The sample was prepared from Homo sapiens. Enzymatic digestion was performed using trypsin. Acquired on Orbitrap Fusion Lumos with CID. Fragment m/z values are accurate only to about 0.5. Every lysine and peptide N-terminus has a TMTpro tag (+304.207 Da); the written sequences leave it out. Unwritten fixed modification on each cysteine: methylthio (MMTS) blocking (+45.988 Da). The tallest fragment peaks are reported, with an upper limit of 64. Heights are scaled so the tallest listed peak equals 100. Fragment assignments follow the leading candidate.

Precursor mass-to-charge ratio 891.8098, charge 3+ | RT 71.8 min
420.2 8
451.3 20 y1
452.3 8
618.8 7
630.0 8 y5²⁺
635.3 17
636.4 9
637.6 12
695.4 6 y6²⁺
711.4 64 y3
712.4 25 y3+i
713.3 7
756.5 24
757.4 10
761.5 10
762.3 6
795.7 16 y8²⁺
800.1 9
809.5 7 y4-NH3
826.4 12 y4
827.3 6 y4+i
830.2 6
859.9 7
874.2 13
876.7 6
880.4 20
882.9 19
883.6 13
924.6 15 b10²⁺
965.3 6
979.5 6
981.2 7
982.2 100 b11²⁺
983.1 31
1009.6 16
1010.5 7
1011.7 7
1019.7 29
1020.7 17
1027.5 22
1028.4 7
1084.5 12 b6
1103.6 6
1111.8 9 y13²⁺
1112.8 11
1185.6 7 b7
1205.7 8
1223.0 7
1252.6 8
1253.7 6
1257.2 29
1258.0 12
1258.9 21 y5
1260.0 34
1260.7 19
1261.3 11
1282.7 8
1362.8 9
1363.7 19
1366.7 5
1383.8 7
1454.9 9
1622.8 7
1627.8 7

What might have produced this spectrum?
FQEEMDTVMKDPYK
Reliability: high

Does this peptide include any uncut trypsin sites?
No cut occurred after K10, so the count is 1.

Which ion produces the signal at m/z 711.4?
What appears at m/z 711.4 is y3, namely the last 3 residues (PYK), charge 1+.

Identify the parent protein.
Nucleolar GTP-binding protein 2 (GNL2, Q13823), residues 95 to 108.